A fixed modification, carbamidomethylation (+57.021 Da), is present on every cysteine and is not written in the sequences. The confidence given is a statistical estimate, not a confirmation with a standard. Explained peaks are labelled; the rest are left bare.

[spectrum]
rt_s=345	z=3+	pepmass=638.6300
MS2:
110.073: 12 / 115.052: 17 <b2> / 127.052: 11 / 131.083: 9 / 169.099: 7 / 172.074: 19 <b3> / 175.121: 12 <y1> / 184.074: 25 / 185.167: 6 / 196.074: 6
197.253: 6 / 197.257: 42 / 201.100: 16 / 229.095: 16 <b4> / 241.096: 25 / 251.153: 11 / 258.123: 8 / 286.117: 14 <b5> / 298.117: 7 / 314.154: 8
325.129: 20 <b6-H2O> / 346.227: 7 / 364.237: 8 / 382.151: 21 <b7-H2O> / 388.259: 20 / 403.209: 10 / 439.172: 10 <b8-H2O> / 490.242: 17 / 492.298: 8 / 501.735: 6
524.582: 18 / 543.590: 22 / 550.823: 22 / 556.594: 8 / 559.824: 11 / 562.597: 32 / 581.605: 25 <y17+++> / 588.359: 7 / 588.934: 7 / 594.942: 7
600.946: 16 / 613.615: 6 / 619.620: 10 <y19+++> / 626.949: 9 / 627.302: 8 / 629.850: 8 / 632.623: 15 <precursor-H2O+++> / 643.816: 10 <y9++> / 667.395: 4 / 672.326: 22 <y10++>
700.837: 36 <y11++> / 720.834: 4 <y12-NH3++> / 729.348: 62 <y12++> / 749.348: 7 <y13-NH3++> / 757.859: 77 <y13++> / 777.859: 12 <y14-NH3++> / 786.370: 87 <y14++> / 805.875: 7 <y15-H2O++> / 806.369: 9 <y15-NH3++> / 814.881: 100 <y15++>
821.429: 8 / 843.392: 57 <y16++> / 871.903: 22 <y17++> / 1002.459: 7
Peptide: GGGGGGGGGGGRRRDSYYDR [0.99]
Modified residues: none
Share of listed intensity explained: 59%
Species: Homo sapiens
Observed mass: 1912.868 Da

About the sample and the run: The sample is from Homo sapiens. Sample conditions: strain: HEK293; material: cells; fraction: 02. These are HCD spectra.